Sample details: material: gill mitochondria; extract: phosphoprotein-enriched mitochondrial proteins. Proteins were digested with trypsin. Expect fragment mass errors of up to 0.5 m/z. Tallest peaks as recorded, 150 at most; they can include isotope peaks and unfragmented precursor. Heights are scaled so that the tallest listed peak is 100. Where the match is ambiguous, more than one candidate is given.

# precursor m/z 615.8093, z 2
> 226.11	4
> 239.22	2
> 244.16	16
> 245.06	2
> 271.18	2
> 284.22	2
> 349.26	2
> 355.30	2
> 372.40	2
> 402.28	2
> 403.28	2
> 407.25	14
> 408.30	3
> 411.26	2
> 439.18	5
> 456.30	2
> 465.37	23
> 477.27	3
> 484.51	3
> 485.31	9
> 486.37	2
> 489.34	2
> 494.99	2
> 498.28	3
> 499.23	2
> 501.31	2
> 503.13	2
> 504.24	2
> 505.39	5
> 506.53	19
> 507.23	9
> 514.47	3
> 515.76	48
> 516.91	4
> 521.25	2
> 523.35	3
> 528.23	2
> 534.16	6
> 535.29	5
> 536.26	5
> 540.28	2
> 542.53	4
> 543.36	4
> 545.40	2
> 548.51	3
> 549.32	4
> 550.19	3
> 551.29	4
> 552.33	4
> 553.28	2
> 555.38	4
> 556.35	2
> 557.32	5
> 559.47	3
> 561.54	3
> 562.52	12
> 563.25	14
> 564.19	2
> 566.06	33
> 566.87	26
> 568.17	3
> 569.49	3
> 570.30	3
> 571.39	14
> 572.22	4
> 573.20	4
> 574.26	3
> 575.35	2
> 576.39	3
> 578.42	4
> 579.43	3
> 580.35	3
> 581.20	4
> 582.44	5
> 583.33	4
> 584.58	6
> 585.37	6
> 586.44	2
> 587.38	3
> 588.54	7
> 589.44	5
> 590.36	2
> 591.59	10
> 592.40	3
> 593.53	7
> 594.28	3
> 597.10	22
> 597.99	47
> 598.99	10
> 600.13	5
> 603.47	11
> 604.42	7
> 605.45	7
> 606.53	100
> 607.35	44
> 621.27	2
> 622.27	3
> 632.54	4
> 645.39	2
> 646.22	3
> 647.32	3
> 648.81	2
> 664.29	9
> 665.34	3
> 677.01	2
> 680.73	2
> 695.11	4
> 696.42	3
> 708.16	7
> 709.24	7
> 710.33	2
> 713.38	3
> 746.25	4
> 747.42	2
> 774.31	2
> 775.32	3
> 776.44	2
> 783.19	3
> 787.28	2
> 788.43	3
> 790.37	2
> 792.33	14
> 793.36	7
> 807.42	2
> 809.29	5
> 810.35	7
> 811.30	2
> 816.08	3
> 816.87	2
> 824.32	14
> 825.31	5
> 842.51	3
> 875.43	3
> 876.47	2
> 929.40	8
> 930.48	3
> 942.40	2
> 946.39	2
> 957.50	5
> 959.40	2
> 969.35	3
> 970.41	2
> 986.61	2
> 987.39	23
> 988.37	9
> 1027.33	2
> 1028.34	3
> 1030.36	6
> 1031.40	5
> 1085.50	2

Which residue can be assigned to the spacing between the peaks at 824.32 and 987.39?
The step is 163.07; tyrosine (Y) has residue mass 163.06 and matches it.

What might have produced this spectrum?
VTTHQQEYPK 99%

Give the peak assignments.
y2: 244.16
y3: 407.25
y4: 536.26
y5: 664.29
y6: 792.33
y7: 929.40
y7^2+: 465.37
y8^2+: 515.76
y9^2+: 566.06
b4: 439.18
b7: 824.32
b8: 987.39
y2-H2O: 226.11
y6-H2O: 774.31
y6-NH3: 775.32
parent-H2O^2+: 606.53
y3 isotope: 408.30
y5 isotope: 665.34
y6 isotope: 793.36
b7 isotope: 825.31
y7 isotope: 930.48
b8 isotope: 988.37

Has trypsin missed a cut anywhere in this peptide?
None were missed.

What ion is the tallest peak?
The peak at m/z 606.53 is parent-H2O^2+: the whole peptide after loss of water.

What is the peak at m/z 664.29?
That peak, m/z 664.29, is y5: the last 5 residues (QEYPK), charge 1+.